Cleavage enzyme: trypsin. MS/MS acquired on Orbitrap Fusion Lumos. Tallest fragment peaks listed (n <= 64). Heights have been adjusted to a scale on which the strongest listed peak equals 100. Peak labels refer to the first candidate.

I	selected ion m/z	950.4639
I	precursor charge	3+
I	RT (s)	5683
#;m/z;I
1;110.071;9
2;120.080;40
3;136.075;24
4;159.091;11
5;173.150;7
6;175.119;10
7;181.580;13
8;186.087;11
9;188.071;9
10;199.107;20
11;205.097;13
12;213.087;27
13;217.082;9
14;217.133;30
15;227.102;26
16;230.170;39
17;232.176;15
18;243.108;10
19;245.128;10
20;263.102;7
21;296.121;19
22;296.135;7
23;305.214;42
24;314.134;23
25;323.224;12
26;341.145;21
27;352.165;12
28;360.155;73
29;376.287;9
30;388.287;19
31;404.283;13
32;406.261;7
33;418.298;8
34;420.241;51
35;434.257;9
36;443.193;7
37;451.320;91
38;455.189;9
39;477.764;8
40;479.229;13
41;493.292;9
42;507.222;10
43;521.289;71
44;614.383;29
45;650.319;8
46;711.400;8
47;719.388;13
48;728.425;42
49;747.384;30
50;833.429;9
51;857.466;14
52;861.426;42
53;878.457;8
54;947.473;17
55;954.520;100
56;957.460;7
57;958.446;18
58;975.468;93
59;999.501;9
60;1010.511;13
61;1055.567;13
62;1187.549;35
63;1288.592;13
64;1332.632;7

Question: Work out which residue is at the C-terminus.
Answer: K, that is, lysine.

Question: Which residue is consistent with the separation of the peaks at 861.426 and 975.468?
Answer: The two peaks differ by 114.042; this matches asparagine (N), residue mass 114.043.

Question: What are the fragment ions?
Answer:
* 451.320 = y1 +K[+304.2071]
* 614.383 = y2 +Y
* 728.425 = y3 +N
* 857.466 = y4 +E
* 954.520 = y5 +P
* 477.764 = y5(2+)
* 1055.567 = y6 +T
* 420.241 = b1 +[+304.2071]-D
* 521.289 = b2 +T
* 747.384 = b4 +PE
* 861.426 = b5 +N
* 975.468 = b6 +N
* 1187.549 = b8 +PD
* 1288.592 = b9 +T
* 711.400 = y3-NH3
* 957.460 = b6-H2O
* 958.446 = b6-NH3
* 493.292 = a2
* 719.388 = a4
* 833.429 = a5
* 947.473 = a6
* 199.107 = int(TP)
* 213.087 = int(PD)
* 217.082 = int(DT)
* 217.133 = int(PF-CO)
* 227.102 = int(PE)
* 245.128 = int(PF)
* 263.102 = int(FD)
* 296.121 = int(PDT-H2O)
* 314.134 = int(PDT)
* 341.145 = int(PEN)
* 360.155 = int(PFD)
* 455.189 = int(PENN)
* 507.222 = int(PFDF)
* 120.080 = F immonium
* 136.075 = Y immonium
* 305.214 = whole tag

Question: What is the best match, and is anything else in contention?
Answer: [+304.2071]-DTPENNPDTPFDFTPENYK[+304.2071]
How sure: almost certain